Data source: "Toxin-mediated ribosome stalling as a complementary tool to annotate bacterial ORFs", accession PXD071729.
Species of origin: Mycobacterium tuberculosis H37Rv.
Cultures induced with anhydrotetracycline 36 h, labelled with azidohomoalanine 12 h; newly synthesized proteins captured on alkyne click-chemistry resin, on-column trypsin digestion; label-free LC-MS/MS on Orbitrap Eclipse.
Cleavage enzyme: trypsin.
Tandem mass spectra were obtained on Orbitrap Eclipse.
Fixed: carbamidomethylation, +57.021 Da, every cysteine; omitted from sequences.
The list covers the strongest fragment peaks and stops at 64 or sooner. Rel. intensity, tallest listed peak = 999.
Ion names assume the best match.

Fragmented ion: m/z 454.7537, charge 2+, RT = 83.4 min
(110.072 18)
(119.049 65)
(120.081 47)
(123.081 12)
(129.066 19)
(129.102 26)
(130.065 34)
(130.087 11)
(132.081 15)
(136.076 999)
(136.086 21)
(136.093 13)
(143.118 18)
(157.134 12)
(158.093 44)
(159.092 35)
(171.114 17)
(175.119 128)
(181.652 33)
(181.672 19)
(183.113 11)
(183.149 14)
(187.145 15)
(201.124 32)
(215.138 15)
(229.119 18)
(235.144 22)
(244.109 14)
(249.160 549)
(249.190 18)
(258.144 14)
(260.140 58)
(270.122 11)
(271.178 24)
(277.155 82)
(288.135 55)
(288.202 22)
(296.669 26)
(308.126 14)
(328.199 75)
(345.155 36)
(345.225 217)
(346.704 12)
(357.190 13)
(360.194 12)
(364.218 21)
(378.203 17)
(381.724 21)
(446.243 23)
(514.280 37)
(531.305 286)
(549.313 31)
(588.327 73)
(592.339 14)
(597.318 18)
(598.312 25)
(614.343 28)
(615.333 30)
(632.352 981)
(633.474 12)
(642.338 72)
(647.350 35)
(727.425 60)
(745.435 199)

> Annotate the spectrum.
y1 +R (175.119), y2 +L (288.202), y3 +G (345.225), y4 +W (531.305), y5 +T (632.352), y6 +L (745.435), b2 +YL (277.155), b3 +T (378.203), y1-NH3 (158.093), y2-NH3 (271.178), y3-NH3 (328.199), y4-NH3 (514.280), y5-H2O (614.343), y6-H2O (727.425), y6-H2O(2+) (364.218), b3-H2O (360.194), a2 (249.160), prec-NH3(2+) (446.243), int. GL-CO (143.118), int. GL (171.114), int. LT-CO (187.145), int. LT (215.138), int. WG (244.109), int. TW-CO (260.140), int. TW-H2O (270.122), int. TW (288.135), int. TWG (345.155), int. WGL (357.190), immonium Y (136.076), immonium W (159.092)

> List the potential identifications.
YLTWGLR 99%

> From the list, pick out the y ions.
y1, y2, y3, y4, y5 and y6.

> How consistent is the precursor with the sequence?
By calculation the m/z is 454.7531, which means an error of +1.4 ppm.